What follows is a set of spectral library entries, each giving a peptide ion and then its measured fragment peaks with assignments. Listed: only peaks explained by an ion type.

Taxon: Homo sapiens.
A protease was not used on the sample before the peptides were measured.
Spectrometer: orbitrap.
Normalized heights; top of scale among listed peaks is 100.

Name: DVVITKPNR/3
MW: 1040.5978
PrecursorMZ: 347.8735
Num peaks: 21
74.061 12 imm T
84.082 6 imm K-NH3
86.097 36 imm L/I
88.040 5 a1
112.087 2 imm R-NH3
175.119 12 y1
185.165 34 internal-VI-CO
187.108 100 a2
212.139 4 internal-TK-H2O
213.160 9 internal-VI
215.103 17 b2
230.151 10 internal-TK
308.183 15 y5^2
355.718 2 y6-H2O^2
369.187 4 y3-NH3
386.215 53 y3
514.309 23 y4
598.335 3 y5-NH3
615.358 84 y5
728.438 37 y6
827.508 26 y7
Match probability: 0.99

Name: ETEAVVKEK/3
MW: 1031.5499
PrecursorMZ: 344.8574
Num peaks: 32
72.081 68 imm V
74.061 27 y1^2
84.045 53 imm E-H2O
84.082 32 imm K-NH3
102.056 43 a1
129.103 75 y1-H2O
130.087 10 y1-NH3
143.118 28 internal-AV-CO
147.113 14 y1
171.113 18 internal-AV
173.092 10 internal-EA-CO
183.078 3 internal-EA-H2O
201.088 9 internal-EA
203.103 11 a2
213.087 16 b2-H2O
228.172 7 internal-VK
231.097 10 b2
252.164 7 y4^2
258.145 10 y2-H2O
276.156 22 y2
301.697 14 y5^2
342.131 7 b3-H2O
357.215 7 internal-VKE
386.243 7 y3-H2O
401.739 3 y7^2
404.251 30 y3
413.171 3 b4-H2O
485.312 3 y4-H2O
503.320 59 y4
602.391 14 y5
673.424 40 y6
784.457 100 y7-H2O
Match probability: 0.99